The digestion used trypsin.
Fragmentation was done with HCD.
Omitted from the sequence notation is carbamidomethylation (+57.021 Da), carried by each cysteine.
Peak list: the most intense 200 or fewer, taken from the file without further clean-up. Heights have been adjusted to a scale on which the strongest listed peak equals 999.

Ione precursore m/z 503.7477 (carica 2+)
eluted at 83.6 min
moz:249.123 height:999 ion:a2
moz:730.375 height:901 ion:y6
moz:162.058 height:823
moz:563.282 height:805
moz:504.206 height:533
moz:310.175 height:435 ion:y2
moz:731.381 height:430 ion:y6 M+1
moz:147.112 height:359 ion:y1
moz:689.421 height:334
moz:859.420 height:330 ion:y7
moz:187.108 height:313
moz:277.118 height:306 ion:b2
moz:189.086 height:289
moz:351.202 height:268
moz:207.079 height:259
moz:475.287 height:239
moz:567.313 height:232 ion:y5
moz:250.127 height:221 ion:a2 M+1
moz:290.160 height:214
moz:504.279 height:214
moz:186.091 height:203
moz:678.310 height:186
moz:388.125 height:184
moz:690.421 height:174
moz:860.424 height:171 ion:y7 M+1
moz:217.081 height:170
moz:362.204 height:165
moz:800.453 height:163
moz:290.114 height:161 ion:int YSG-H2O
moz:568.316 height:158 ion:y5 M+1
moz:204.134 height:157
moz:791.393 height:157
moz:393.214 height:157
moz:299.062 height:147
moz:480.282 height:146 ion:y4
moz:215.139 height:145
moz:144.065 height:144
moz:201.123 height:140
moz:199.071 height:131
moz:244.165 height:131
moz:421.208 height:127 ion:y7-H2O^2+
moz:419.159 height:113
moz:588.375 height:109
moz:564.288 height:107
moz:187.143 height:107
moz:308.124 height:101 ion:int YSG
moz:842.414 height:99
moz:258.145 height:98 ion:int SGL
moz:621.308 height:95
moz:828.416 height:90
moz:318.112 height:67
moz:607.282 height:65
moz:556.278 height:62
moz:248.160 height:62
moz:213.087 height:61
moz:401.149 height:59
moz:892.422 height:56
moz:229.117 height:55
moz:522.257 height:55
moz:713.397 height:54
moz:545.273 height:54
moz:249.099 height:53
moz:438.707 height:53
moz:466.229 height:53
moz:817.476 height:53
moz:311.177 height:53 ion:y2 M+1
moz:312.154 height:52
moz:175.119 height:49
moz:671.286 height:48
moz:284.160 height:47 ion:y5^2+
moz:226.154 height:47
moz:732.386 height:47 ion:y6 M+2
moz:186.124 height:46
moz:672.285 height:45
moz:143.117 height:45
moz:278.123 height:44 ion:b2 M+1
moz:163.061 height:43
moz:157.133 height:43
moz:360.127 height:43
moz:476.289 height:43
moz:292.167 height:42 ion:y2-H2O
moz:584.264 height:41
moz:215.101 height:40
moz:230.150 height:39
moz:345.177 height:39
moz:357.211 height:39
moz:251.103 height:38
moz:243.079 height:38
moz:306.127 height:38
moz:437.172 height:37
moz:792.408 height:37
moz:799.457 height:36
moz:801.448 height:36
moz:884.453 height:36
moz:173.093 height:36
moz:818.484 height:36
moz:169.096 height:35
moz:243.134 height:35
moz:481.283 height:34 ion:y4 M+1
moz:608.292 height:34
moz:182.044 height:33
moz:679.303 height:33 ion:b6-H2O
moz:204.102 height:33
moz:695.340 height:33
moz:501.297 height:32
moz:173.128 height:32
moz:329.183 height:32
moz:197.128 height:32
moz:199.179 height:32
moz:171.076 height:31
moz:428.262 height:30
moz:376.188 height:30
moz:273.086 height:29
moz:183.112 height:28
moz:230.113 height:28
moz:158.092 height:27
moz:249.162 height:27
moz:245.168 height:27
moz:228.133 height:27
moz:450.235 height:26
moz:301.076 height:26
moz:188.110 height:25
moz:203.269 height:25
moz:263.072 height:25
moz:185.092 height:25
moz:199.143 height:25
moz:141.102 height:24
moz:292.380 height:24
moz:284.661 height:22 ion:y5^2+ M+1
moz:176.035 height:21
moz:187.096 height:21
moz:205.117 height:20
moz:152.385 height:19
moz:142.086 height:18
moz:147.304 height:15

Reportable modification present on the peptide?
Negative.

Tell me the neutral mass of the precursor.
1005.481 Da, which is the difference m/z − 1.00728 multiplied by 2.

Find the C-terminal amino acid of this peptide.
That is lysine (K).

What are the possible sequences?
- FEYSGLYK (near certain, 99%)

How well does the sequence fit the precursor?
The error is +0.1 ppm relative to the theoretical m/z of 503.7477.

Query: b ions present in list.
b2.